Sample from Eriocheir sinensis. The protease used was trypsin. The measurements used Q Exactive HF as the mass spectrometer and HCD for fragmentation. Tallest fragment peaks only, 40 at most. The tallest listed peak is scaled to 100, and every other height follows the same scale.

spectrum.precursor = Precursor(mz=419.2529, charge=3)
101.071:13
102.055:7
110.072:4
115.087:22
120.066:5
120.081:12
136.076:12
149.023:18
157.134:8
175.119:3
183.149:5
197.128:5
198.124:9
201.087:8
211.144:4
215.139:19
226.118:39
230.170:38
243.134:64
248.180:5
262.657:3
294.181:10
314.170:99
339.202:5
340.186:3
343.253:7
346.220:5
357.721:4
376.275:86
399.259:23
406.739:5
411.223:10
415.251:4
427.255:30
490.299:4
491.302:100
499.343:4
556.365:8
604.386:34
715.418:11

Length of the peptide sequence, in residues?
It has 9 residues.

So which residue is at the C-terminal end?
Lysine (K).

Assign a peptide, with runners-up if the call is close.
{"IEAIPQIDK(tmt)": "99%"}

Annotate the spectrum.
491.30 -> y2+, 314.17 -> b3+, 376.28 -> y1+, 243.13 -> b2+, 226.12 -> internal PQ, 230.17 -> intact tag, 604.39 -> y3+, 427.26 -> b4+, 399.26 -> a4+, 215.14 -> a2+, 101.07 -> Imm-Q, 715.42 -> y4-NH3+, 294.18 -> y3-NH3++, 411.22 -> internal EAIP, 198.12 -> internal PQ-CO, 201.09 -> internal EA, 102.06 -> Imm-E, 406.74 -> y5-NH3++, 183.15 -> internal IP-CO, 339.20 -> internal IPQ, 415.25 -> y5++, 357.72 -> y4-H2O++, 211.14 -> internal IP

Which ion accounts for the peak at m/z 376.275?
Peak m/z 376.275 -> y1+: the last residue (K), charge 1+.

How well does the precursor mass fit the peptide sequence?
That is an error of -1.4 ppm, since the calculated m/z is 419.2535.

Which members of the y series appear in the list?
y1, y2, y3 and y5.

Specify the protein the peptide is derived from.
Glutathione S-transferase class-mu 26 kDa isozyme (P08515, Schistosoma japonicum), residues 183 to 191.